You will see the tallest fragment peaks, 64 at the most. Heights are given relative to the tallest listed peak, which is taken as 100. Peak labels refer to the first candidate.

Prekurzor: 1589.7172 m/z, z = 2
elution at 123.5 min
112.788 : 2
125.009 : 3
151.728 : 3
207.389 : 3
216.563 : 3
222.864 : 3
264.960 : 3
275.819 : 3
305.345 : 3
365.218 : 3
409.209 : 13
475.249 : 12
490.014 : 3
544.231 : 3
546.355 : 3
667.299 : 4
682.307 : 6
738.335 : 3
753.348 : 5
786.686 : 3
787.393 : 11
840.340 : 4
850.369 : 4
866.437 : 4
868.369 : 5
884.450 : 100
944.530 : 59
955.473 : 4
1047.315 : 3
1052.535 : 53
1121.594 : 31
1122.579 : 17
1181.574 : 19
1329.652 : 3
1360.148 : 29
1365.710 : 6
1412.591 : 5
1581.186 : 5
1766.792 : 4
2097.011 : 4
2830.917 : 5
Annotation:
- y(5), 475.249
- y(8), 787.393
- y(9), 884.450
- y(10), 955.473
- y(11), 1052.535
- y(12), 1181.574
- y(14), 1365.710
- y(29)²⁺, 1360.148
- b(8), 753.348
- b(9), 868.369
- b(15), 1412.591
- y(9)-H2O, 866.437
- b(9)-H2O, 850.369
- precursor-NH3²⁺, 1581.186
- int PPVN[Deamidated], 409.209
Rank 1: GEGESPPVN[Deamidated]GTDEAAGATGDAIEPAPPSQGAEAK (fairly high)
PTMs: deamidation on N9; Formula: C131H204N36O56; Calculated mass: 3177.4222 Da; Explained intensity: 60%; Backbone bonds with an ion: 11 of 33; Protein: MARCKS-related protein (MARCKSL1, P49006); Position in protein: 44-77; Organism: Homo sapiens

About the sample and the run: Material from Homo sapiens was analysed. Sample conditions: material: cell line; strain: A2780. The proteins underwent trypsin digestion. Fragmentation technique: HCD.